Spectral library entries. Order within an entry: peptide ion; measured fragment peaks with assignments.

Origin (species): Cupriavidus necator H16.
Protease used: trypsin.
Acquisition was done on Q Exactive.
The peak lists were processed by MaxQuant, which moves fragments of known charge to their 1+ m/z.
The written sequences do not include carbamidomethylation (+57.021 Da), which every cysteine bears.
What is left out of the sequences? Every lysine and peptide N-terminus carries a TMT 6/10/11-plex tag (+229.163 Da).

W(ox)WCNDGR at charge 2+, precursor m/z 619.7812
101.072, 5
102.056, 4
110.072, 6
112.088, 12 imm(R-NH3)
115.087, 7
116.071, 5
117.067, 4
120.082, 11
133.044, 5 imm(C(cam))
136.076, 10
143.082, 6
143.119, 10
158.093, 19 y(1)-NH3
159.092, 14 imm(W)
172.109, 4
173.093, 4
173.150, 8
175.120, 22 y(1)
176.160, 9
183.088, 7
184.072, 5
186.154, 7
188.160, 11
215.115, 9 y(2)-NH3
228.135, 4
230.115, 7
230.171, 100 cleaved tag
231.062, 4
232.141, 92 y(2)
233.166, 8
284.158, 5
285.055, 5
286.140, 4
301.245, 5
313.050, 6
329.240, 9
343.165, 4
376.277, 24
398.140, 7
400.278, 6
426.134, 4
432.246, 26 b(1)
548.304, 5
565.283, 10
566.322, 5
637.354, 5
638.384, 4
662.347, 9
708.392, 5
735.399, 5
745.384, 7
750.360, 6 a(3)
763.391, 6
778.353, 5 b(3)
807.321, 13 y(6)
807.493, 7
892.398, 4 b(4)
991.381, 5
1007.425, 18 b(5)
1009.396, 6
1063.409, 7
1080.428, 53
1220.597, 10
1238.555, 50 precursor
Certainty: 90%

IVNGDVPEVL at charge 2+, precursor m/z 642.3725
101.072, 1
102.056, 2 imm(E)
104.054, 1
110.072, 3
120.082, 6
132.103, 4 y(1)
133.087, 2
136.077, 4
144.078, 4 int. NG-CO
147.114, 1
158.093, 1
159.093, 1
172.073, 2 int. NG
173.151, 3
175.120, 4
183.114, 1
186.154, 1
199.109, 26 int. PE-CO
201.125, 2 int. EV-CO
226.120, 2
227.104, 65 int. PE
229.120, 1 int. EV
230.172, 21 cleaved tag
231.172, 9 y(2)
243.147, 5
255.147, 1
271.141, 1 int. VNG
298.178, 3
301.209, 1
312.182, 2
315.261, 7 a(1)
326.173, 14 int. VPE
343.256, 16 b(1)
359.215, 2
376.278, 9
378.245, 1
386.169, 2 int. VNGD
414.293, 2
442.325, 11 b(2)
457.268, 5 y(4)
475.346, 3
489.363, 4
527.375, 2
546.384, 2
556.368, 6 b(3)
585.382, 2
604.389, 2
613.389, 4 b(4)
654.405, 1
656.432, 4
672.415, 3
711.390, 3 b(5)-NH3
727.416, 2
728.417, 100 b(5)
751.458, 2
771.482, 2
799.491, 7 a(6)
827.485, 34 b(6)
924.539, 2 b(7)
1013.553, 2
1025.586, 3 a(8)
1053.581, 10 b(8)
1128.622, 4
1244.686, 1
Certainty: 99%

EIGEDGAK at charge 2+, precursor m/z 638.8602
101.072, 3
102.056, 6 imm(E)
112.088, 5
117.067, 8
136.077, 5
141.103, 3
143.082, 3
143.119, 5
158.093, 5
171.078, 5
173.151, 14
175.120, 23
186.088, 4
186.154, 9
201.088, 3
204.135, 6
214.083, 4
230.171, 100 cleaved tag
232.094, 6
254.079, 3
256.094, 4
258.146, 7
286.136, 4
301.208, 3
301.245, 11
304.163, 4
315.261, 6
329.240, 14
331.220, 5 a(1)
343.256, 9
359.214, 15 b(1)
365.240, 5
374.226, 3
376.277, 24 y(1)
386.262, 8
387.230, 3
393.236, 15
429.304, 3 y(2)-H2O
445.263, 4
457.299, 5
472.298, 5 b(2)
473.331, 13
475.308, 5
504.336, 15 y(3)
506.319, 6
525.316, 6
544.329, 5
562.358, 5
572.399, 8
597.357, 4
615.367, 4
619.366, 5 y(4)
621.345, 10
676.400, 5
732.408, 5
773.386, 9 b(5)
773.450, 13
805.427, 6 y(6)
918.514, 4 y(7)
934.457, 5
1047.549, 4
1104.560, 7
1121.593, 50
1257.775, 7
Certainty: 98%